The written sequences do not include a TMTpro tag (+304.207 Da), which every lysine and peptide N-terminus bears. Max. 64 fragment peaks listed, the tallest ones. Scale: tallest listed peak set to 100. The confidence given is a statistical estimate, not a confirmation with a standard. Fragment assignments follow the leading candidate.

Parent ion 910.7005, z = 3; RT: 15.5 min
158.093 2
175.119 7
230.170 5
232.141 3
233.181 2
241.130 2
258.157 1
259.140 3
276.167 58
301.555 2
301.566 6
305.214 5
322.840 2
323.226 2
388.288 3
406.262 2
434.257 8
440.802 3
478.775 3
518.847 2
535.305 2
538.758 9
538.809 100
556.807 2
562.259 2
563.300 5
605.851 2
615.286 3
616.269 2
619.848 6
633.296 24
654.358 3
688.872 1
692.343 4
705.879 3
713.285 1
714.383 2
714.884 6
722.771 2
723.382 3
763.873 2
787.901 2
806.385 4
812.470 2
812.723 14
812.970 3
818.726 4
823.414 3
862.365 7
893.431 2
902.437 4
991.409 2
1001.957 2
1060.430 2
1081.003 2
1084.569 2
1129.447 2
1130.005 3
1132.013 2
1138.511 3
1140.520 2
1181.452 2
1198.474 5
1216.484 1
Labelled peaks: {"175.119": "y1", "276.167": "y2", "562.259": "y5", "633.296": "y6", "862.365": "y9", "991.409": "y10", "434.257": "b1", "563.300": "b2", "692.343": "b3", "806.385": "b4", "619.848": "b5(2+)", "158.093": "y1-NH3", "258.157": "y2-H2O", "259.140": "y2-NH3", "615.286": "y6-H2O", "616.269": "y6-NH3", "1060.430": "y11-H3PO4", "654.358": "b6-H3PO4(2+)", "406.262": "a1", "535.305": "a2", "305.214": "cleaved tag"}
Suggested sequence: EEENKS(ph)S(ph)S(ph)EGGDAGNDTR 99%
Molecular formula: C86[13C]14H165N26[15N]4O52P3
Calculated mass: 2729.0753 Da
Matched intensity: 40%
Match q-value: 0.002
Organism: Mus musculus
Measured neutral mass: 2729.080 Da

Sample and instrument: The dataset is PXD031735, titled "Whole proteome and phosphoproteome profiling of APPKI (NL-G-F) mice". The sample originates from Mus musculus. Sample details: material: brain. The protease here was trypsin. Spectra were recorded on Q Exactive HF using HCD fragmentation.